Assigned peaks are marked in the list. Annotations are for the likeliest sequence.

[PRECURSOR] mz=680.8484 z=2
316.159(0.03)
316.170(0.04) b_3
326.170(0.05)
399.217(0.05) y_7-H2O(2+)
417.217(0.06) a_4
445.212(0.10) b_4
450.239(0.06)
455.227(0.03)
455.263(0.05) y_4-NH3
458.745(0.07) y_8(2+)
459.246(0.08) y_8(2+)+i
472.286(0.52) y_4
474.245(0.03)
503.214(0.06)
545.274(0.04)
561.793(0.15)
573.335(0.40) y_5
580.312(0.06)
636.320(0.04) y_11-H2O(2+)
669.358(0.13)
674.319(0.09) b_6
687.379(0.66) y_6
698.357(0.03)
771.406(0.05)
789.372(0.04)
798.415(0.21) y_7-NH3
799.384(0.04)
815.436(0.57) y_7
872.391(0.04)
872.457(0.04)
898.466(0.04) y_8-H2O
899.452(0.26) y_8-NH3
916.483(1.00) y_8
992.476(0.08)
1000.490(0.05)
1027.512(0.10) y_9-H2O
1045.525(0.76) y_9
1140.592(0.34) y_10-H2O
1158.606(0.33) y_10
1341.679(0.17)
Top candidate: AMLETQNTPTVR
ID confidence: 0.99
Modified residues: none | Chemical formula: C56H97N17O20S | Error: +0.4 ppm | Backbone bonds with an ion: 7 of 11 | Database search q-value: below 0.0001 | Neutral mass: 1359.682 Da | Order not fixed by the main ion series: A1-M2, P9-R12

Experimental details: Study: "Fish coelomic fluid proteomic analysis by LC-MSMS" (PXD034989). Proteolysis: trypsin. The data come from timsTOF Pro.